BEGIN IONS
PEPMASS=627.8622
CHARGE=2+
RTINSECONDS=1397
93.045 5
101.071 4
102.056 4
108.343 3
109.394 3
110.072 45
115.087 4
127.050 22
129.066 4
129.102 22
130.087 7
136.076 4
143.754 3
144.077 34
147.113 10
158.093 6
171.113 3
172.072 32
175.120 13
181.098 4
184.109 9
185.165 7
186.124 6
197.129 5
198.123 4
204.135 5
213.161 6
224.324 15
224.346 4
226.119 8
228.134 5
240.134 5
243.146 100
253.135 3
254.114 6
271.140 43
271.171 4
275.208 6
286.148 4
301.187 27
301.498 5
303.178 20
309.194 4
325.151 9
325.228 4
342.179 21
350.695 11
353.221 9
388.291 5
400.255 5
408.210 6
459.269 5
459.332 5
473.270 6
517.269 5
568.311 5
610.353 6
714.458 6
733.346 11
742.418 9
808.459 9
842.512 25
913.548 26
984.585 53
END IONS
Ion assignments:
  101.071 int. AG-CO
  129.066 int. AG
  129.102 y(1)-H2O
  130.087 y(1)-NH3
  144.077 a(1)
  147.113 y(1)
  171.113 int. VA
  172.072 b(1)
  240.134 int. PAA
  243.146 a(2)
  254.114 b(2)-NH3
  271.140 b(2)
  275.208 y(2)
  325.151 b(3)-NH3
  342.179 b(3)
  353.221 int. PAAL
  388.291 y(3)
  459.332 y(4)
  714.458 y(7)
  842.512 y(9)
  913.548 y(10)
  984.585 y(11)
Sequence: [Carbamidomethyl]-NVAAGASPAALKK (prob. 75%)
Observed mass: 1253.710 Da

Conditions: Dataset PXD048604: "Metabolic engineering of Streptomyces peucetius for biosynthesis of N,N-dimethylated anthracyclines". organism=Streptomyces peucetius subsp. caesius. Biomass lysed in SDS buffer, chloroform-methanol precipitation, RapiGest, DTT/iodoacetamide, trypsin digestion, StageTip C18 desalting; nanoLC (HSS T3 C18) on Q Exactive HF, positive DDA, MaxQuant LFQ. Digestion protease: trypsin. The mass spectrometer used was Q Exactive HF, with HCD as the fragmentation method.